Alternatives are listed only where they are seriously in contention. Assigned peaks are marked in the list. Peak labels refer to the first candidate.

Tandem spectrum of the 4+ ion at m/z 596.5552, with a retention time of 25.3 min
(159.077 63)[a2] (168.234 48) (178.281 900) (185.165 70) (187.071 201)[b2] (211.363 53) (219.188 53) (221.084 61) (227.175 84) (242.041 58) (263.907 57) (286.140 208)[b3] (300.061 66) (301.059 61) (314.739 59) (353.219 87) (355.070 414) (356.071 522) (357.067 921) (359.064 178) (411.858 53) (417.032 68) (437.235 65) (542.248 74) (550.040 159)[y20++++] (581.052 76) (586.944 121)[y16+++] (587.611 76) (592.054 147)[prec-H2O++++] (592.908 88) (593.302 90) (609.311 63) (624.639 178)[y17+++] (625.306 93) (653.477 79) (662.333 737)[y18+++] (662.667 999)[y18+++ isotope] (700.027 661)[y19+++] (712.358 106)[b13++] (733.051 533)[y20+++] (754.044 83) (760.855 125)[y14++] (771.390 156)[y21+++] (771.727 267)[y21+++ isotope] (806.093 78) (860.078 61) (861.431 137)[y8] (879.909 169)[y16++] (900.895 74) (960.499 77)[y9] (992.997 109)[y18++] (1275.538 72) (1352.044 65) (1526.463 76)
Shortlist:
#1 ADVILLTHGHNDHVGDTEQIAK	highly likely
Calculated monoisotopic mass: 2382.1928 Da
Mass error: -0.5 ppm
Matched intensity: 51%
Backbone bonds with an ion: 9 of 21
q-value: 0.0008
Protein's organism: Bacillus subtilis
Observed mass: 2382.192 Da
Stretches of unproven order: T7-H8, G9-H13, G15-K22

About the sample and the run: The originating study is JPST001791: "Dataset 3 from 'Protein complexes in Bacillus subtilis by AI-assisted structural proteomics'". Taxon: Bacillus subtilis subsp. subtilis str. 168. In-cell crosslinking mass spectrometry with the cleavable crosslinker DSSO was used to map protein-protein interactions in Bacillus subtilis. For this dataset the soluble proteome of crosslinked cells was separated by protein size exclusion chromatography into pools, each digested, with crosslinked peptides enriched and fractionated by cation exchange and peptide size exclusion chromatography before LC-MS; results were used to validate AlphaFold-Multimer models. Experimental condition: strain: 168; material: cells, soluble proteome; treatment: in-cell crosslinking with DSSO; extract: crosslinked peptides enriched by cation exchange and size exclusion chromatography. The peptides come from proteins digested with trypsin. Spectra from Orbitrap Fusion Lumos.